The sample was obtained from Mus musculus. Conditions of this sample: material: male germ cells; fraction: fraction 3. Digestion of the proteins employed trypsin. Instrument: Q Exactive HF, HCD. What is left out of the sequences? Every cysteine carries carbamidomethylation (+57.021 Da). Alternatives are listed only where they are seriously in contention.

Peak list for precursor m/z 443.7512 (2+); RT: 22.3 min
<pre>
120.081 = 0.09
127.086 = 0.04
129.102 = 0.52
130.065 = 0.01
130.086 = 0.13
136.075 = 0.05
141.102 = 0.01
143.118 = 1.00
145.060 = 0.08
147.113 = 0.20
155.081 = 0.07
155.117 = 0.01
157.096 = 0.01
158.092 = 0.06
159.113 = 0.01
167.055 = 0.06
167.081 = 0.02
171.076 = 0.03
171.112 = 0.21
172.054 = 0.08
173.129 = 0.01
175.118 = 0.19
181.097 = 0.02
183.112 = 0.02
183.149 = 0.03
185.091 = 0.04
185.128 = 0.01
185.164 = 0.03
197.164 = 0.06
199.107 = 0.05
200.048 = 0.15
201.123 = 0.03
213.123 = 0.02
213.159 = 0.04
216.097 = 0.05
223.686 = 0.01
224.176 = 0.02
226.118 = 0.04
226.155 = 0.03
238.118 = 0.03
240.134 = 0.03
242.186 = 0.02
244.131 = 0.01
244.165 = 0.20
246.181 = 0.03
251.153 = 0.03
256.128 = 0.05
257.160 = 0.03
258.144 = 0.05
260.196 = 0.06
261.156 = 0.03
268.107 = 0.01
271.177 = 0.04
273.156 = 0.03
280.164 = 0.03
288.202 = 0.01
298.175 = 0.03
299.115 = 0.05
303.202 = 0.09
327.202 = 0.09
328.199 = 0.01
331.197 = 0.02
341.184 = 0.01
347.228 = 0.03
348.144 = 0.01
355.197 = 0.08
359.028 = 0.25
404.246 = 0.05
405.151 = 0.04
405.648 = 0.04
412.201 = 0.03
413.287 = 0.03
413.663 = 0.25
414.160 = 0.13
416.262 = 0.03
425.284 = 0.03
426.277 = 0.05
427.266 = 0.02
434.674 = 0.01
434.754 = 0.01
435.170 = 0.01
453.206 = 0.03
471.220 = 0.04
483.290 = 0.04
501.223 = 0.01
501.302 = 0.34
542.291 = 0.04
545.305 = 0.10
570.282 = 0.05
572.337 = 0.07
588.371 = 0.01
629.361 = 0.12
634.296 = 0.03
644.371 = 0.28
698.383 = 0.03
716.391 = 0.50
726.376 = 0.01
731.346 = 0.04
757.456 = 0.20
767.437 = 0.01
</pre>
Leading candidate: GISGAPTGVK, 0.99
Modifications: none
Error: -4.7 ppm
Matched intensity: 48%
Bonds covered: 8 of 9
From protein: DNA excision repair protein ERCC-6 (Ercc6, F8VPZ5)
Residues: 1310-1319
Neutral mass: 885.488 Da
Order taken from the database: G1-I2
Fragment assignments: {"y1-H2O": 129.102, "y1-NH3": 130.086, "a2": 143.118, "y1": 147.113, "b2": 171.112, "int. SGA": 216.097, "int. GAP": 226.118, "int. PTG-H2O": 238.118, "b3-H2O": 240.134, "y2": 246.181, "y5^2": 251.153, "int. PTG": 256.128, "b3": 258.144, "y3": 303.202, "int. PTGV": 355.197, "y4": 404.246, "y5-H2O": 483.290, "y5": 501.302, "y6": 572.337, "y7": 629.361, "y8-H2O": 698.383, "y8": 716.391}